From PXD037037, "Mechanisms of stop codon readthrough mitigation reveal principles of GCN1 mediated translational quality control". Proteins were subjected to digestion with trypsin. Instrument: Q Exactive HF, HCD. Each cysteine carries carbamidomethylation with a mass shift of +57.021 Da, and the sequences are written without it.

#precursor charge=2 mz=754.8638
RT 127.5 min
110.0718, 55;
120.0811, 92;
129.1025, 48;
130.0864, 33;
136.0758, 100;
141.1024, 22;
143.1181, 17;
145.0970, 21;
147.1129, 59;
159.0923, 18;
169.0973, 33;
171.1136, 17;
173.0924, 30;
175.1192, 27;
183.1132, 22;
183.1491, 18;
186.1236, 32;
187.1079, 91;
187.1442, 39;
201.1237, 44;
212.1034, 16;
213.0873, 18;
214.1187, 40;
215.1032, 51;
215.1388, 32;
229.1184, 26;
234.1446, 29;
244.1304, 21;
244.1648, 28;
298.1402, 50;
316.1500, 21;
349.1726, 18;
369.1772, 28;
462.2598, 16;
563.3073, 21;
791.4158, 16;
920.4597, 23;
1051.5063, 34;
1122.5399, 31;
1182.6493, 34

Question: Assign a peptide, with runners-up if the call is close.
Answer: DVTAAMEDLTLDSK
Match confidence: high

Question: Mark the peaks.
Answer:
- y1-H2O, 129.1025
- y1-NH3, 130.0864
- y1, 147.1129
- a2, 187.1079
- b2, 215.1032
- y2, 234.1446
- internal TAA, 244.1304
- b3-H2O, 298.1402
- b3, 316.1500
- y3, 349.1726
- b4-H2O, 369.1772
- y4, 462.2598
- y5, 563.3073
- y7, 791.4158
- y8, 920.4597
- y9, 1051.5063
- y10, 1122.5399

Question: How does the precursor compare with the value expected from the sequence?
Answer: The m/z calculates to 754.8611, so the error is +3.6 ppm.

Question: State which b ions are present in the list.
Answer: b2 and b3.

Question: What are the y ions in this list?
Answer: y1, y2, y3, y4, y5, y7, y8, y9 and y10.

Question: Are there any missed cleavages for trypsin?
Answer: No.